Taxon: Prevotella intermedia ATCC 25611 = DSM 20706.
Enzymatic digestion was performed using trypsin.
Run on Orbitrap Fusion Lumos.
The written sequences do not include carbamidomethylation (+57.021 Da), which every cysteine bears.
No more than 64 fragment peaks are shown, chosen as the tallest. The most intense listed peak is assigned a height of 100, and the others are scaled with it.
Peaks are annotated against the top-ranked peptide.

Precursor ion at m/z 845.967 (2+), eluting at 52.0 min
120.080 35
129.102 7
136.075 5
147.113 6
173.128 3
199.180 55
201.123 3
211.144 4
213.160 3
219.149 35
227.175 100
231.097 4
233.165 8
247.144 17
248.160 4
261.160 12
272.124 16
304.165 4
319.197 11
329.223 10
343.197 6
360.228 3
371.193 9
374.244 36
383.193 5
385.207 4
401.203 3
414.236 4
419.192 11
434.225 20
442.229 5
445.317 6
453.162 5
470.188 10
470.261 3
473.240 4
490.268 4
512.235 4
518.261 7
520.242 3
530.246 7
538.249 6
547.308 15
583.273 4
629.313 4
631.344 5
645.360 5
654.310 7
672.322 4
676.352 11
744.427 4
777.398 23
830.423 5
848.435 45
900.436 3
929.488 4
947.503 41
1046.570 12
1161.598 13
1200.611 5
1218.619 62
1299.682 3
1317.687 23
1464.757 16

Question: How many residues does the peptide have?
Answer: Residues: 16.

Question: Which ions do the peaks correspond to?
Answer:
y1	147.11
y2	248.16
y3	319.20
y4	434.23
y5	547.31
y6	676.35
y7	777.40
y8	848.44
y9	947.50
y10	1046.57
y11	1161.60
y12	1218.62
y13	1317.69
y14	1464.76
b2	227.18
b3	374.24
b6	645.36
b7	744.43
y1-18	129.10
y8-18	830.42
y9-18	929.49
y12-18	1200.61
y13-18	1299.68
a2	199.18
int FV-28	219.15
int TE	231.10
int LF-28	233.17
int FV	247.14
int LF	261.16
int VGD	272.12
int FVG	304.17
int LFV	360.23
int VGDV	371.19
int DVVA	385.21
int VATE	401.20
int FVGD	419.19
imm(F)	120.08

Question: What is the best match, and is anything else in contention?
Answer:
* ILFVGDVVATEIDATK, very high, 99%

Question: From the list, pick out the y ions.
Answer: y1, y2, y3, y4, y5, y6, y7, y8, y9, y10, y11, y12, y13 and y14.

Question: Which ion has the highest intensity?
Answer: m/z 227.175 is b2: the first 2 residues (IL), charge 1+.

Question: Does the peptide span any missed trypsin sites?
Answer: Zero.

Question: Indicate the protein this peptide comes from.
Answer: AMP-binding enzyme (CTI18_09265, A0A0H5B7E6), residues 106 to 121; it is shared, with other genes numbering 7.